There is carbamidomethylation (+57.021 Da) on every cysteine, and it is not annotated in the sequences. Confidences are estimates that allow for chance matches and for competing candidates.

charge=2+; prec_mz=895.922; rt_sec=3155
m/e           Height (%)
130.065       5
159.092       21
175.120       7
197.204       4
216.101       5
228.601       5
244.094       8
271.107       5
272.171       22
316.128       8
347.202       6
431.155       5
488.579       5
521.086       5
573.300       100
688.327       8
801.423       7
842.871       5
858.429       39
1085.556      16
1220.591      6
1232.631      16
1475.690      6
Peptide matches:
- WEDQFNLGLDPETAR - 99%
PTMs: none | Bond coverage: 10 of 14 | From protein: Phosphomethylpyrimidine synthase (thiC, B8GX84) | Species: Caulobacter vibrioides | Order taken from the database: W1-E2, N6-L7, P11-E12, T13-A14
Assignments: {"y1": 175.120, "y3": 347.202, "y5": 573.300, "y6": 688.327, "y7": 801.423, "y8": 858.429, "y10": 1085.556, "y11": 1232.631, "y13": 1475.690, "b2": 316.128, "b3": 431.155, "int(DQ)": 244.094, "imm. W": 159.092}

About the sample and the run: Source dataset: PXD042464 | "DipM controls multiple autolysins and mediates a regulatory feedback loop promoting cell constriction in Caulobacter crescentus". The sample comes from Caulobacter vibrioides. Experimental condition: strain: NA1000 derivative; material: cells; extract: anti-FLAG co-immunoprecipitation after formaldehyde crosslinking. Proteins were cut into peptides with trypsin. MS instrument: Q Exactive Plus | fragmentation: HCD.